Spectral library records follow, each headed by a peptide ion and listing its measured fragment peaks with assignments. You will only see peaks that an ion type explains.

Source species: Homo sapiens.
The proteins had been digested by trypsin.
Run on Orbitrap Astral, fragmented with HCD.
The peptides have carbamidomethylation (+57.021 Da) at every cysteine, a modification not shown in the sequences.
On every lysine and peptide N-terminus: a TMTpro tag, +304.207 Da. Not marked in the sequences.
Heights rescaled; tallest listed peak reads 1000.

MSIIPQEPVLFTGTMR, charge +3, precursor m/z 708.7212
120.080 707 = imm(F); 175.119 202 = y1; 305.215 361 = cleaved tag; 310.213 90 = int PVL; 326.169 86 = int EPV; 337.152 99 = int PQE-H2O;
355.161 472 = int PQE; 436.254 271 = b1; 464.229 119 = y4; 505.278 162 = b2-H2O; 523.287 925 = b2; 565.276 252 = y5;
608.373 295 = a3; 618.357 181 = b3-H2O; 636.370 1000 = b3; 712.343 320 = y6; 749.457 889 = b4; 825.426 276 = y7;
924.504 83 = y8; 1021.549 935 = y9; 1150.590 151 = y10; 1375.701 139 = y12
ID confidence: 0.99

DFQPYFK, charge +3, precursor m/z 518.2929
120.080 759 = imm(F); 136.076 158 = imm(Y); 226.164 40 = y1^2+; 305.214 120 = cleaved tag; 420.241 656 = b1; 451.319 491 = y1;
539.312 229 = a2; 567.310 306 = b2; 598.388 751 = y2; 667.369 195 = a3; 695.366 1000 = b3; 858.506 138 = y4
ID confidence: 0.90